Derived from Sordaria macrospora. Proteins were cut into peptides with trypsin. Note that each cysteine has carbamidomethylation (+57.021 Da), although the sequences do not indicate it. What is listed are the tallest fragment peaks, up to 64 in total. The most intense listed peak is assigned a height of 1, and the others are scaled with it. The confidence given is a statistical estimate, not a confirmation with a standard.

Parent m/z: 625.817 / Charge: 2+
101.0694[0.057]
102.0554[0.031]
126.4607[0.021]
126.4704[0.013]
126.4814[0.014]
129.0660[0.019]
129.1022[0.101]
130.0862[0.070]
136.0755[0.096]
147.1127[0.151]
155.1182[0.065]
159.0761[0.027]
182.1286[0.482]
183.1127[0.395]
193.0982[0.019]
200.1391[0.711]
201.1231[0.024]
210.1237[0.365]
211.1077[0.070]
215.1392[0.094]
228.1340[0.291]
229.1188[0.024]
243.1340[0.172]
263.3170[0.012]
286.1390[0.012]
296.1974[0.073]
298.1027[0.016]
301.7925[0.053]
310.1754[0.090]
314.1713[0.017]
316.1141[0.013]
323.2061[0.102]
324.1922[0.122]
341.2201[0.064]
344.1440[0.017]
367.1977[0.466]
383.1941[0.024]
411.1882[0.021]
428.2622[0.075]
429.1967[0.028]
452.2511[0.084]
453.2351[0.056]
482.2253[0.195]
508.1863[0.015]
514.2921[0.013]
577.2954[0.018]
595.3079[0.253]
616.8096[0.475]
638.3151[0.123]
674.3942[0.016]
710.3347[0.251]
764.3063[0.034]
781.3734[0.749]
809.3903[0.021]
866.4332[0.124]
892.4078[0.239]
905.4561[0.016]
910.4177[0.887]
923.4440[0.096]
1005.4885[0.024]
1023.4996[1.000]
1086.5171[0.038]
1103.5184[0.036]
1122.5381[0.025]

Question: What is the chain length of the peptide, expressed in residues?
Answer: 11 amino acid residues.

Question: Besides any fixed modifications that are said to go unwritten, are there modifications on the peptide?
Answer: No modification to report.

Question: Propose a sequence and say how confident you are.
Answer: QVIEADLDGYK
Reliability: secure, 99%

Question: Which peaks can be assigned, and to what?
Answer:
a1: 101.0694
imm E: 102.0554
y1-H2O: 129.1022
y1-NH3: 130.0862
imm Y: 136.0755
y1: 147.1127
a2: 200.1391
int DL-CO: 201.1231
b2-H2O: 210.1237
b2-NH3: 211.1077
int IE-CO: 215.1392
b2: 228.1340
int DL: 229.1188
int IE: 243.1340
int LDG: 286.1390
int EAD-H2O: 298.1027
y2: 310.1754
int IEA: 314.1713
int EAD: 316.1141
b3-H2O: 323.2061
b3-NH3: 324.1922
b3: 341.2201
int DLD: 344.1440
y3: 367.1977
int IEAD: 429.1967
b4-H2O: 452.2511
b4-NH3: 453.2351
y4: 482.2253
y5-H2O: 577.2954
y5: 595.3079
precursor-H2O++: 616.8096
b6-H2O: 638.3151
y6: 710.3347
y7: 781.3734
b8-H2O: 866.4332
y8-H2O: 892.4078
y8: 910.4177
b9-H2O: 923.4440
y9-H2O: 1005.4885
y9: 1023.4996
b10-H2O: 1086.5171

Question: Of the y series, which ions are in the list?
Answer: y1, y2, y3, y4, y5, y6, y7, y8 and y9.

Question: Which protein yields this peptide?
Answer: V-type proton ATPase subunit H (SMACR_04272, A0A8S9A232), residues 53 to 63.

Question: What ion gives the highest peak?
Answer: m/z 1023.4996 is y9: the last 9 residues (IEADLDGYK), charge 1+.

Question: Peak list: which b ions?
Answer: b2 and b3.